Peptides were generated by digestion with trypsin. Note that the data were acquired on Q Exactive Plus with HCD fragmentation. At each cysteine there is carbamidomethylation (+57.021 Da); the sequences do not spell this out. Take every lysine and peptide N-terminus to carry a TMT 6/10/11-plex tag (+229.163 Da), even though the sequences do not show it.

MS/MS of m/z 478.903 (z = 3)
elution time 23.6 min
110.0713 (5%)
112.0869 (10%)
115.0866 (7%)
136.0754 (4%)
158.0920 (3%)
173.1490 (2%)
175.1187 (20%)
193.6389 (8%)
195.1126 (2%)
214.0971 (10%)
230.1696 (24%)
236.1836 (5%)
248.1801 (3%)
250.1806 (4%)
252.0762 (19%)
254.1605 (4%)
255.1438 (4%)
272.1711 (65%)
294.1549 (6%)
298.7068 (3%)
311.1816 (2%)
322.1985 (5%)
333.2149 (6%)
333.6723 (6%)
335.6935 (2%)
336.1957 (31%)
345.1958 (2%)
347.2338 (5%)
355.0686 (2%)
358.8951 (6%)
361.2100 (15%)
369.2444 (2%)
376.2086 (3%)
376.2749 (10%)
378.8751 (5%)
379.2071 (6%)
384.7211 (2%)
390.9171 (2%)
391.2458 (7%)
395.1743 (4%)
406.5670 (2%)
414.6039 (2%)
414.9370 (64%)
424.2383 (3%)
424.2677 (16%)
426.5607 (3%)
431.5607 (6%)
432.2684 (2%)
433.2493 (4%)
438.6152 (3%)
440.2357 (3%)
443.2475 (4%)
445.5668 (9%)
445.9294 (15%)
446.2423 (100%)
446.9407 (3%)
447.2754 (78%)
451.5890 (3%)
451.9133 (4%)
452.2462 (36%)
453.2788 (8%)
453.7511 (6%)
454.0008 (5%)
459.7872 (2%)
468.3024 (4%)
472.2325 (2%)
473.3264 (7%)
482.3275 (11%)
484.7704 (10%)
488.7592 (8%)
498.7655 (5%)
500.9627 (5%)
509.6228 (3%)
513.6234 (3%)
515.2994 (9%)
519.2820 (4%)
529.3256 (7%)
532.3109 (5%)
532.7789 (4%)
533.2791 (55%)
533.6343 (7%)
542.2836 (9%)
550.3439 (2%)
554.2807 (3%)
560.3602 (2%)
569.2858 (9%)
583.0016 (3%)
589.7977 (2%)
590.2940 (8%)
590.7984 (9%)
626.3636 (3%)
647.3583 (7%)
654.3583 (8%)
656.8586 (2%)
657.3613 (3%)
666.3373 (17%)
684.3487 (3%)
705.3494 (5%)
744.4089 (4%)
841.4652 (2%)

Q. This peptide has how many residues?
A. A total of 10 residues.

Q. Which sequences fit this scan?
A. MPGRPPMS[+79.9663]PR
Estimated confidence: confident

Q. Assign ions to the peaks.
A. 112.0869 imm. R-NH3; 158.0920 y(1)-NH3+; 175.1187 y(1)+; 230.1696 cleaved tag; 254.1605 y(2)-H2O+; 255.1438 y(2)-NH3+; 272.1711 y(2)+; 311.1816 PGR internal; 333.2149 a(1)+; 333.6723 y(6)-H3PO4++; 336.1957 b(4)++; 361.2100 b(1)+; 376.2086 b(5)-NH3++; 384.7211 b(5)++; 424.2383 b(6)-H2O++; 433.2493 b(6)++; 440.2357 y(8)-H3PO4++; 446.2423 prec-H3PO4+++; 472.2325 y(4)-H3PO4+; 488.7592 y(9)-H3PO4++; 498.7655 b(7)++; 533.2791 b(8)-H3PO4++; 569.2858 y(5)-H3PO4+; 654.3583 b(4)-NH3+; 666.3373 y(6)-H3PO4+

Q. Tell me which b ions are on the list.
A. b1, b4, b5, b6 and b7.

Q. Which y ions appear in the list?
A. y1 and y2.